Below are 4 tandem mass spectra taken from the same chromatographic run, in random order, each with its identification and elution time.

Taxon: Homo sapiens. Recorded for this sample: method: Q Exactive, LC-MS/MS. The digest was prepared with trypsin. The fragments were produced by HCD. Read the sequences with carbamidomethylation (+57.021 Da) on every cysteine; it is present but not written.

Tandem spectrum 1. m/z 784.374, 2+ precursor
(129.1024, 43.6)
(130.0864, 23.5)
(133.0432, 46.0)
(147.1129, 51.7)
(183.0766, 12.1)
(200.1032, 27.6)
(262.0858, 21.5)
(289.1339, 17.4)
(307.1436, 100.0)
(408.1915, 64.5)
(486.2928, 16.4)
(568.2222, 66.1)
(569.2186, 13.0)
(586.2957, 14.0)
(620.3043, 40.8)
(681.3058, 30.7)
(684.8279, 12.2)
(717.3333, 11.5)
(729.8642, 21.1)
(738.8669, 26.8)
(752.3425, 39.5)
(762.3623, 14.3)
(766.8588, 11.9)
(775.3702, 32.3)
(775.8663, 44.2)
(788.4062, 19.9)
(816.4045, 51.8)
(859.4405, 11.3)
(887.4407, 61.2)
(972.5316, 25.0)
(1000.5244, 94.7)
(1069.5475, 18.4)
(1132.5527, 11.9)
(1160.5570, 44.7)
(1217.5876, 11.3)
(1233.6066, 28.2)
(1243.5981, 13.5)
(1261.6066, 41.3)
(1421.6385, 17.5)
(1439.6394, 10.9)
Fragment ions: y1 +K at 147.1129; y2 +C at 307.1436; y3 +T at 408.1915; y4 +C at 568.2222; y5 +L at 681.3058; y6 +A at 752.3425; y10++ at 620.3043; y11++ +E at 684.8279; b2 +AQ at 200.1032; b5 +ETR at 586.2957; b6 +M at 717.3333; b7 +V at 816.4045; b8 +A at 887.4407; b9 +L at 1000.5244; b10 +C at 1160.5570; b11 +T at 1261.6066; b12 +C at 1421.6385; y1-H2O at 129.1024; y1-NH3 at 130.0864; y2-H2O at 289.1339; b2-NH3 at 183.0766; b11-H2O at 1243.5981; a7 at 788.4062; a8 at 859.4405; a9 at 972.5316; a11 at 1233.6066; precursor-H2O++ at 775.3702; precursor-NH3++ at 775.8663; internal-CT at 262.0858; imm. C(cam) at 133.0432
Leading candidate: AQETRMVALCTCK - very high, 99%
Eluted at 68.3 min

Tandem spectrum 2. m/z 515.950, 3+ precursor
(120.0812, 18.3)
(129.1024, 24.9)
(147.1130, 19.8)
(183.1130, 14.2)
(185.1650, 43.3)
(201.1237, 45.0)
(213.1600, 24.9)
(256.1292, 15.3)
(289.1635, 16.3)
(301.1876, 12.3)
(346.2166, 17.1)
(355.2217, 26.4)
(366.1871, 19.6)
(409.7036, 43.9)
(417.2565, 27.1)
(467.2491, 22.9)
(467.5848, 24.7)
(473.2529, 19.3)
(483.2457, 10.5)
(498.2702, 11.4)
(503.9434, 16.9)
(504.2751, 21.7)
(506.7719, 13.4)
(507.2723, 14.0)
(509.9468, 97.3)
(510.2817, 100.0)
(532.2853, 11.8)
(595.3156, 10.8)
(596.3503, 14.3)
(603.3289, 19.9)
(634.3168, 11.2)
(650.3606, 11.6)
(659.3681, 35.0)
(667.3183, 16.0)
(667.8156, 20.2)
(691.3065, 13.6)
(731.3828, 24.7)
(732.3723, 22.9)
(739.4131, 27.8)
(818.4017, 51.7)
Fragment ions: y1 +K at 147.1130; y3 +NR at 417.2565; y4 +D at 532.2853; y5 +A at 603.3289; y6 +E at 732.3723; y11++ at 659.3681; y1-H2O at 129.1024; y11-H2O++ at 650.3606; b5-H2O at 596.3503; b6-H2O++ at 355.2217; a2 at 201.1237; precursor-H2O+++ at 509.9468; precursor-NH3+++ at 510.2817
Leading candidate: EVTRKLSEADNRK - very high, 99%
Eluted at 33.8 min

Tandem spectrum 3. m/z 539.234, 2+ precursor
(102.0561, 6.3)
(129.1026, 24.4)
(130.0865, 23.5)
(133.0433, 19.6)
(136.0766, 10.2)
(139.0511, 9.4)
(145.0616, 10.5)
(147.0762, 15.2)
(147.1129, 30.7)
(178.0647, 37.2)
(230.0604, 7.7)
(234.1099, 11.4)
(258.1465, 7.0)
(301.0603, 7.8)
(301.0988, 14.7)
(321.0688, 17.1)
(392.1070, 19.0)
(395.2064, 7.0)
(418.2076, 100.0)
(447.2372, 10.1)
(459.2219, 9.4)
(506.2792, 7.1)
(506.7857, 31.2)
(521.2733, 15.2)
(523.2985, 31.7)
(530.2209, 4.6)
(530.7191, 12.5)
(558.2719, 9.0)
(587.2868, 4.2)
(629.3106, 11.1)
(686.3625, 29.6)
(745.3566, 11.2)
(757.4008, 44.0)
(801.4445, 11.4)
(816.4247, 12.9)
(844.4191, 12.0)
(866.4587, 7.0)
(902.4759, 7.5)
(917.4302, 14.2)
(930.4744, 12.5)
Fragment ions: y1 +K at 147.1129; y4 +GYR at 523.2985; y5 +Y at 686.3625; y6 +A at 757.4008; y7 +C at 917.4302; y7++ at 459.2219; b2 +CC at 321.0688; b3 +A at 392.1070; y1-H2O at 129.1026; y1-NH3 at 130.0865; a1 at 133.0433; precursor-NH3++ at 530.7191; imm. Y at 136.0766
Leading candidate: CCAYGYRK - very high, 99%
Eluted at 36.8 min

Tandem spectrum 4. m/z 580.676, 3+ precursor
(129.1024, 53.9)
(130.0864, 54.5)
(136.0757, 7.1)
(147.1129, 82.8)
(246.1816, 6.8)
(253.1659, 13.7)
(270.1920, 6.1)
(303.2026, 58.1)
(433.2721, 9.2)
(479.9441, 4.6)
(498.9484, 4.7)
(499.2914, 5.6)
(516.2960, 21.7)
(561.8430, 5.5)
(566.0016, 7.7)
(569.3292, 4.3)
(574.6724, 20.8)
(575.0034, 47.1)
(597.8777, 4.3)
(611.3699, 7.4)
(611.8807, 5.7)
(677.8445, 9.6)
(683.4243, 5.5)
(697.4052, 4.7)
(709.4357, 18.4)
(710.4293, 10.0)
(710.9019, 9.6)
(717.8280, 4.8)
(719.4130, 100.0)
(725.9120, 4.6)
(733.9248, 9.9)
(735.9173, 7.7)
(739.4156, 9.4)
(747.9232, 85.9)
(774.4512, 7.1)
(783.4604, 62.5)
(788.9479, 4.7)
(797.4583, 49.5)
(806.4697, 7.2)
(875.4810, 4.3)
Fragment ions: y1 +K at 147.1129; y2 +V at 246.1816; y3 +G at 303.2026; y9 at 875.4810; y10++ +R at 516.2960; y14++ at 735.9173; b2 +IR at 270.1920; b6 at 709.4357; b7++ +R at 433.2721; b10++ +TGV at 561.8430; b11++ +V at 611.3699; b13++ +TD at 719.4130; b14++ +G at 747.9232; b15++ +V at 797.4583; y1-H2O at 129.1024; y1-NH3 at 130.0864; b2-NH3 at 253.1659; b13-NH3++ at 710.9019; b14-NH3++ at 739.4156; b15-NH3++ at 788.9479; precursor-H2O+++ at 574.6724; precursor-NH3+++ at 575.0034
Leading candidate: IRVKPDRTGVVTDGVK - very high, 99%
Eluted at 60.8 min